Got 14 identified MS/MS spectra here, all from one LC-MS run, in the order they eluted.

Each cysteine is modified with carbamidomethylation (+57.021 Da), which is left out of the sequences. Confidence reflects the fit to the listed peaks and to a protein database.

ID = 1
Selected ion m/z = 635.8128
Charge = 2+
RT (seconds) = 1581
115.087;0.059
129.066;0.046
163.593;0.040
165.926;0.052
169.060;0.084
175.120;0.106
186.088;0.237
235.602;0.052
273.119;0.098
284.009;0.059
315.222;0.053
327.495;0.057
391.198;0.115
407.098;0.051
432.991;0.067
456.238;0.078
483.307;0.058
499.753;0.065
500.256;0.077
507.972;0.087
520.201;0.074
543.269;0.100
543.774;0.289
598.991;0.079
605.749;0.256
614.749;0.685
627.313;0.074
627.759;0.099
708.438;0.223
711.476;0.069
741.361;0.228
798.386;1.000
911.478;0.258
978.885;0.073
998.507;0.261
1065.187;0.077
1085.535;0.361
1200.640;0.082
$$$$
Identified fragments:
175.120: y1 +R
391.198: y3 +SE
627.313: y5 +HV
741.361: y7 +GG
798.386: y8 +G
911.478: y9 +L
456.238: y9++
998.507: y10 +S
499.753: y10++
1085.535: y11 +S
543.269: y11++
186.088: b2 +GQ
273.119: b3 +S
169.060: b2-NH3
500.256: y10++ 13C
Putative IDs:
  GQSSLGGGHVSER | confident

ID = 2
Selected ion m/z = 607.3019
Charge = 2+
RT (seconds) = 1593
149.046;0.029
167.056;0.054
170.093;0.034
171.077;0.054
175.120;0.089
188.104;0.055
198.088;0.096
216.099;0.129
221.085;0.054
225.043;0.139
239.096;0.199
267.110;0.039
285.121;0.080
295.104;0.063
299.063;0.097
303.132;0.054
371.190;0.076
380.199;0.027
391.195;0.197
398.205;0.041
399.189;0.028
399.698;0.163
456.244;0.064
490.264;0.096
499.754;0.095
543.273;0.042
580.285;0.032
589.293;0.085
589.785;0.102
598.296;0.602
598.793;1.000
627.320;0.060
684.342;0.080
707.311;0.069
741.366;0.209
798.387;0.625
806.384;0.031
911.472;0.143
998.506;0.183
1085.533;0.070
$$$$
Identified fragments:
175.120: y1 +R
391.195: y3 +SE
490.264: y4 +V
627.320: y5 +H
684.342: y6 +G
741.366: y7 +G
371.190: y7++
798.387: y8 +G
399.698: y8++
911.472: y9 +L
456.244: y9++
998.506: y10 +S
499.754: y10++
1085.533: y11 +S
543.273: y11++
216.099: b2 +QS
303.132: b3 +S
198.088: b2-H2O
285.121: b3-H2O
398.205: b4-H2O
399.189: b4-NH3
707.311: b8-NH3
806.384: b9-NH3
188.104: a2
598.296: prec-H2O++
598.793: prec-NH3++
Putative IDs:
  QSSLGGGHVSER | confident

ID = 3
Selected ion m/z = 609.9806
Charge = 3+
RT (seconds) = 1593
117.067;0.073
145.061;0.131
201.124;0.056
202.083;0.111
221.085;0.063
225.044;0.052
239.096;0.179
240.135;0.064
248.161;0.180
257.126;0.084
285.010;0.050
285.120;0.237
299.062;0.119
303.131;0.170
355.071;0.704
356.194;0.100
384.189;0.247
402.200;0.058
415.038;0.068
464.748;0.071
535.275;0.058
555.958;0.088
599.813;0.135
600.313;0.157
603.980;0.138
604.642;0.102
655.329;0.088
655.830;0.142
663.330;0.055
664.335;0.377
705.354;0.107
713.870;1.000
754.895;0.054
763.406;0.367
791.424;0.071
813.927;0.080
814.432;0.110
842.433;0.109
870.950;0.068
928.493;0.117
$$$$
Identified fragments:
599.813: y11++
664.335: y12++ +E
713.870: y13++ +V
763.406: y14++ +V
813.927: y15++ +T
842.433: y16++ +G
870.950: y17++ +G
145.061: b2 +SG
202.083: b3 +G
303.131: b4 +T
402.200: b5 +V
655.329: y12-H2O++
655.830: y12-NH3++
705.354: y13-NH3++
754.895: y14-NH3++
285.120: b4-H2O
384.189: b5-H2O
117.067: a2
603.980: prec-H2O+++
600.313: y11++ 13C
814.432: y15++ 13C
Putative IDs:
  SGGTVVEN[Deamidated]GVHKLSTKDV | probable

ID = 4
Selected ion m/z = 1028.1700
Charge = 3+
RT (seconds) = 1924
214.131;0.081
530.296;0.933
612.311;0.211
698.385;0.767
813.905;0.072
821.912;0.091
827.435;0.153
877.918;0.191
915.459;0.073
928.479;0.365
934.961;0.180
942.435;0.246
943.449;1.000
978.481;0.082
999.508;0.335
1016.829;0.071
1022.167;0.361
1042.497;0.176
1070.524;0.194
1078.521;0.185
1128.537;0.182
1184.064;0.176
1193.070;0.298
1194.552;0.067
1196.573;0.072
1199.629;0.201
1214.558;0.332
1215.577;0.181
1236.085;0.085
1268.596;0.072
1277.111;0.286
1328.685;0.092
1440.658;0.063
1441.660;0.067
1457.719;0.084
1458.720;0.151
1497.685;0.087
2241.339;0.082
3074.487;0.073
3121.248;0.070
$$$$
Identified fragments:
530.296: y5
698.385: y7 +PA
827.435: y8 +E
928.479: y9 +T
999.508: y10 +A
1199.629: y12 +SL
1328.685: y13 +E
1457.719: y14 +E
821.912: y16++ +GK
934.961: y18++ +PE
978.481: y19++ +S
1070.524: y21++ +PS
1236.085: y24++ +TTE
214.131: b2 +GR
612.311: b6
943.449: b9 +TTE
1214.558: b12 +PSS
1440.658: b14 +PE
1497.685: b15 +G
877.918: b17++ +KE
942.435: b18++ +E
1042.497: b20++ +SL
1128.537: b22++ +AT
1193.070: b23++ +E
1277.111: b25++ +PA
1196.573: b12-H2O
1184.064: b23-H2O++
1268.596: b25-NH3++
915.459: a9
1022.167: prec-H2O+++
1441.660: b14 13C
Putative IDs:
  GRPVSDTTEPSSPEGKEESLATEPAPGTQK | confident

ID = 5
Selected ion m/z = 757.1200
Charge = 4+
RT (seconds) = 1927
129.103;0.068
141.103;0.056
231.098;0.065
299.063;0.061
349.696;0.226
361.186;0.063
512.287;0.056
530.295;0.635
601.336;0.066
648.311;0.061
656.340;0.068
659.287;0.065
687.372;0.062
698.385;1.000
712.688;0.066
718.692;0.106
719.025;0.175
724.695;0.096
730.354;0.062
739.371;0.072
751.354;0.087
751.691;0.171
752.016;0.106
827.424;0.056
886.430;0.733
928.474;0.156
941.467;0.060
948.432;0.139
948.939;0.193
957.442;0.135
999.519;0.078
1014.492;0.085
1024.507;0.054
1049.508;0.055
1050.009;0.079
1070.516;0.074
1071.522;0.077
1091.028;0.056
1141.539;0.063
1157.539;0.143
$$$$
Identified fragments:
530.295: y5
601.336: y6 +A
698.385: y7 +P
349.696: y7++
827.424: y8 +E
928.474: y9 +T
999.519: y10 +A
656.340: b6
886.430: b8 +TE
1070.516: b10 +PS
1157.539: b11 +S
957.442: b18++
1049.508: b20++ +LA
129.103: y1-H2O
512.287: y5-H2O
739.371: b7-H2O
948.432: b18-H2O++
948.939: b18-NH3++
1091.028: b21-H2O++
231.098: internal TE
1050.009: b20++ 13C
1071.522: b10 13C
Putative IDs:
  RPVSDTTEPSSPEGKEESLATEPAPGTQK | probable

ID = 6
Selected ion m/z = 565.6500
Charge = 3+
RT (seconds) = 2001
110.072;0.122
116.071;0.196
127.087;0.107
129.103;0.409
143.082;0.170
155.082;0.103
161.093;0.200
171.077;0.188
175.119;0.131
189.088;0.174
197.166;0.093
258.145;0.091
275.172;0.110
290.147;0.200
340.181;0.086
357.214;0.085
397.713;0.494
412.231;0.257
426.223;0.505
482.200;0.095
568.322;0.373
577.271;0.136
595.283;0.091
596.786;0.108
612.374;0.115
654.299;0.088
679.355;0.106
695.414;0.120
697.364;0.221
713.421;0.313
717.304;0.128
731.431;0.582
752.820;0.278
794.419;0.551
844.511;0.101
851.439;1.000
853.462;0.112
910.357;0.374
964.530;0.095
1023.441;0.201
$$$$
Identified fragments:
275.172: y2 +QK
412.231: y3 +H
568.322: y5 +GV
697.364: y6 +E
794.419: y7 +P
397.713: y7++
851.439: y8 +G
426.223: y8++
964.530: y9 +I
731.431: b7
844.511: b8 +I
129.103: y1-H2O
258.145: y2-NH3
679.355: y6-H2O
340.181: y6-H2O++
612.374: b6-H2O
713.421: b7-H2O
357.214: b7-H2O++
127.087: internal GP-CO
155.082: internal GP
161.093: internal ST-CO
171.077: internal ST-H2O
189.088: internal ST
110.072: imm. H
Putative IDs:
  KILSTSTIGPEGVHQK | probable

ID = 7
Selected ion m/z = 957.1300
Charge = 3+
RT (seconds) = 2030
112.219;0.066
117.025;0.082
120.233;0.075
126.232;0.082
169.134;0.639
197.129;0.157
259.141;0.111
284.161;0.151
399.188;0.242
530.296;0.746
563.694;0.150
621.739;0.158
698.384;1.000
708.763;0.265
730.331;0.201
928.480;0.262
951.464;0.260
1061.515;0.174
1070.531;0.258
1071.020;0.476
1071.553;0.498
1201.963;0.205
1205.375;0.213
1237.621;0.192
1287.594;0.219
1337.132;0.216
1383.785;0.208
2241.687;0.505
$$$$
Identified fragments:
530.296: y5
698.384: y7 +PA
928.480: y9 +TE
1070.531: y21++
1337.132: y26++
197.129: b2 +PV
284.161: b3 +S
399.188: b4 +D
730.331: b7 +TTE
1061.515: y21-H2O++
169.134: a2
951.464: prec-NH3+++
Putative IDs:
  PVSDTTEPSSPEGKEESLATEPAPGTQK | probable

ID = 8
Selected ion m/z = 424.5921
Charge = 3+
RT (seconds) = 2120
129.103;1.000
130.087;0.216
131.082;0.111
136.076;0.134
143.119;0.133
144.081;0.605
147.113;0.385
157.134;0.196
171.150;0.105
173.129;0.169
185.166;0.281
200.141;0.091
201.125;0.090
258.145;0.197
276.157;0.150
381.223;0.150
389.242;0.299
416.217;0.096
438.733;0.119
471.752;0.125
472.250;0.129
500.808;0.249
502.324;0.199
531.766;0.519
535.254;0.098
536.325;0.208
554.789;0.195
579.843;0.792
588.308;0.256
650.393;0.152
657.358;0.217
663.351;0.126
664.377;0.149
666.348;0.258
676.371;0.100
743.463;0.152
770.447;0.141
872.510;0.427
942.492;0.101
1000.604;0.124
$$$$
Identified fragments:
147.113: y1 +K
276.157: y2 +E
389.242: y3 +L
502.324: y4 +I
743.463: y6 +QI
872.510: y7 +E
1000.604: y8 +K
500.808: y8++
536.325: y9++ +A
579.843: y10++ +S
201.125: b2 +IS
657.358: b6
770.447: b7 +I
129.103: y1-H2O
130.087: y1-NH3
258.145: y2-H2O
173.129: a2
200.141: internal AK
416.217: internal SAKE
Putative IDs:
  ISAKEQIILEK | confident

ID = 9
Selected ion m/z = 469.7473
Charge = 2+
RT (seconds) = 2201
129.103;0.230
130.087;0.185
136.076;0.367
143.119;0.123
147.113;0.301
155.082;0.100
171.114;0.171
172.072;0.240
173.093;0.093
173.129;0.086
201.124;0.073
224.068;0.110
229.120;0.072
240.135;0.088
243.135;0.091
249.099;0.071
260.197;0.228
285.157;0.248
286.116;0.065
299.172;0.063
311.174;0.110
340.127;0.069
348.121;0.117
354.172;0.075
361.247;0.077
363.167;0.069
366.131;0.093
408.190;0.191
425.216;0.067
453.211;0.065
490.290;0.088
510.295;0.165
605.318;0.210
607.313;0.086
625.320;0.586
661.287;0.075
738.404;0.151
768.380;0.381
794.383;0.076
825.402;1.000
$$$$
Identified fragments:
147.113: y1 +K
260.197: y2 +I
361.247: y3 +T
490.290: y4 +E
605.318: y5 +D
768.380: y6 +Y
825.402: y7 +G
171.114: b2 +LG
129.103: y1-H2O
130.087: y1-NH3
661.287: b6-H2O
143.119: a2
136.076: imm. Y
Putative IDs:
  LGYDETIK | confident

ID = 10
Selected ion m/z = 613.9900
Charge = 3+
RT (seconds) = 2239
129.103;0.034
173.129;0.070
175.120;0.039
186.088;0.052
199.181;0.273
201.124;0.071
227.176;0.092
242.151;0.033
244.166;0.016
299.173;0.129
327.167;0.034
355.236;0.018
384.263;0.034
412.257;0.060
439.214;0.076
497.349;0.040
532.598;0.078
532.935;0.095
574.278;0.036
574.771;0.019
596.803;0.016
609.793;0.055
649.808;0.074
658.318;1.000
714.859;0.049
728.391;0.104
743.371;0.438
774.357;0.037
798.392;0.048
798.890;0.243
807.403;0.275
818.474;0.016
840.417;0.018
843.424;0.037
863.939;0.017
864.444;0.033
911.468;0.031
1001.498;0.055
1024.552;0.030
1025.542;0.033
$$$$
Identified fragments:
175.120: y1 +R
574.278: y10++
609.793: y11++ +A
658.318: y12++ +P
714.859: y13++ +I
743.371: y14++ +G
807.403: y15++ +Q
863.939: y16++ +L
227.176: b2 +LL
355.236: b3 +Q
412.257: b4 +G
649.808: y12-NH3++
798.392: y15-H2O++
798.890: y15-NH3++
199.181: a2
384.263: a4
186.088: internal QG
242.151: internal LQ
299.173: internal LQG
327.167: internal PAGT
864.444: y16++ 13C
Putative IDs:
  LLQGIPAGTAEEEEARR | confident

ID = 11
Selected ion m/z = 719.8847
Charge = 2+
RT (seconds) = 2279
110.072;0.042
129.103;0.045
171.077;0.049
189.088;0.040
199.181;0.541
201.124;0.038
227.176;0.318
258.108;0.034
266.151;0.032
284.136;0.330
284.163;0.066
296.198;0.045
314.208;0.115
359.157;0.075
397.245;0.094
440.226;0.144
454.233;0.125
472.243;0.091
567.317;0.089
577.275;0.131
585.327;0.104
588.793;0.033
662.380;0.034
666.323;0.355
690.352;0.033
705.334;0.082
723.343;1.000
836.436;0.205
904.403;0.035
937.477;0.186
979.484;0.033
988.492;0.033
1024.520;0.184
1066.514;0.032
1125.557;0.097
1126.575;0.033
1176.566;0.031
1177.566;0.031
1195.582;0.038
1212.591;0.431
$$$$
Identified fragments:
284.136: y2 +HQ
440.226: y4 +GV
666.323: y6 +PE
723.343: y7 +G
836.436: y8 +I
937.477: y9 +T
1125.557: y11 +TS
1212.591: y12 +S
227.176: b2 +IL
314.208: b3 +S
705.334: y7-H2O
296.198: b3-H2O
397.245: b4-H2O
585.327: b6-H2O
199.181: a2
171.077: internal ST-H2O
189.088: internal ST
201.124: internal LS
110.072: imm. H
Putative IDs:
  ILSTSTIGPEGVHQ | confident

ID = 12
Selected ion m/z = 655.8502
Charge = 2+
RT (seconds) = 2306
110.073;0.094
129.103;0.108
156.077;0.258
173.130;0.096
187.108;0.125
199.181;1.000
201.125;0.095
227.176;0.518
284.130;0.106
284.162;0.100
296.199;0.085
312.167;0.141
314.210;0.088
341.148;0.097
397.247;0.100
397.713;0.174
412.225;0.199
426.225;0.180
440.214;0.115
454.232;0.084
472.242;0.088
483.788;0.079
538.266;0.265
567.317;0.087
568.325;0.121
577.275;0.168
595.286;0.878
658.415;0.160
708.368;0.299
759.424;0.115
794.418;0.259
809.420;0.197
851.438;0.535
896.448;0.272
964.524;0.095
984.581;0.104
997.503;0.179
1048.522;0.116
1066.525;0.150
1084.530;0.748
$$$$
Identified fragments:
156.077: y1 +H
312.167: y3 +GV
538.266: y5 +PE
595.286: y6 +G
708.368: y7 +I
809.420: y8 +T
896.448: y9 +S
997.503: y10 +T
1084.530: y11 +S
227.176: b2 +IL
314.210: b3 +S
577.275: y6-H2O
1066.525: y11-H2O
296.199: b3-H2O
397.247: b4-H2O
199.181: a2
173.130: internal LS-CO
201.125: internal LS
341.148: internal GPEG
110.073: imm. H
Putative IDs:
  ILSTSTIGPEGVH | probable

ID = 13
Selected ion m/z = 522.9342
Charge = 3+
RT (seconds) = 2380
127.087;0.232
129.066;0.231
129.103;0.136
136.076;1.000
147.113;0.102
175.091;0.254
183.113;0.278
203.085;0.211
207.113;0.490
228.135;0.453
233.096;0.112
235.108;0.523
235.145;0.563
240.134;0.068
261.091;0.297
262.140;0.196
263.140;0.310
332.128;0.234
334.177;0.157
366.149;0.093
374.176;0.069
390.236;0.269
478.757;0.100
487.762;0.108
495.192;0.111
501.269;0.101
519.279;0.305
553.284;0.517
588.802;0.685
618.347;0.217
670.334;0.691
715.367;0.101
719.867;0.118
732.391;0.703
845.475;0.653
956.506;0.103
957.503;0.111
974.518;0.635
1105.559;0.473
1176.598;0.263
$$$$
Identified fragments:
147.113: y1 +K
262.140: y2 +D
390.236: y3 +K
519.279: y4 +E
618.347: y5 +V
732.391: y6 +N
845.475: y7 +I
974.518: y8 +E
487.762: y8++
1105.559: y9 +M
553.284: y9++
1176.598: y10 +A
588.802: y10++
670.334: y11++ +Y
719.867: y12++ +V
129.066: b2 +GA
228.135: b3 +V
129.103: y1-H2O
501.269: y4-H2O
715.367: y6-NH3
956.506: y8-H2O
478.757: y8-H2O++
175.091: internal AM-CO
203.085: internal AM
207.113: internal YA-CO
233.096: internal ME-CO
235.108: internal YA
235.145: internal VY-CO
261.091: internal ME
263.140: internal VY
332.128: internal AME
334.177: internal AVY
366.149: internal YAM
374.176: internal MEI
495.192: internal YAME
136.076: imm. Y
957.503: y8-H2O 13C
Putative IDs:
  GAVYAMEINVEKDK | confident

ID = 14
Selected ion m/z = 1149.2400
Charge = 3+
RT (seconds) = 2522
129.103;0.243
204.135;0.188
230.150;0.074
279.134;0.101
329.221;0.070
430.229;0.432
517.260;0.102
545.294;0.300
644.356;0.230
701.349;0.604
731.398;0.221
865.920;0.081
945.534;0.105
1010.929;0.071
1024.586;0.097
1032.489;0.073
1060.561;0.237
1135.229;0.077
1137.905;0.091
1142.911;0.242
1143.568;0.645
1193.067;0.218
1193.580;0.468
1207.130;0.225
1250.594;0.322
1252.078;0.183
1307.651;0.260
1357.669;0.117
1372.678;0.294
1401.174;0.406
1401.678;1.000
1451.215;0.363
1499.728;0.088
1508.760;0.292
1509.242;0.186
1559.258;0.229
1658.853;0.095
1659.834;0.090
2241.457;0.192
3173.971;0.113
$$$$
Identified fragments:
204.135: y2 +GK
430.229: y4 +PE
517.260: y5 +S
701.349: y7 +PS
1032.489: y10 +TTE
865.920: y17++
1193.580: y24++
1307.651: y26++ +ID
1401.678: y28++ +ST
1451.215: y29++ +V
1559.258: y31++ +TD
230.150: b2 +KT
329.221: b3 +V
545.294: b5 +TD
644.356: b6 +V
731.398: b7 +S
945.534: b9 +TI
1060.561: b10 +D
1508.760: b30++
129.103: y1-H2O
1357.669: b14-NH3
1499.728: b30-H2O++
1143.568: prec-NH3+++
Putative IDs:
  KTVTDVSTIDGN[Deamidated]AAELVSGRPVSDTTEPSSPEGK | probable

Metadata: Source organism: Homo sapiens. Fragmentation was done with HCD.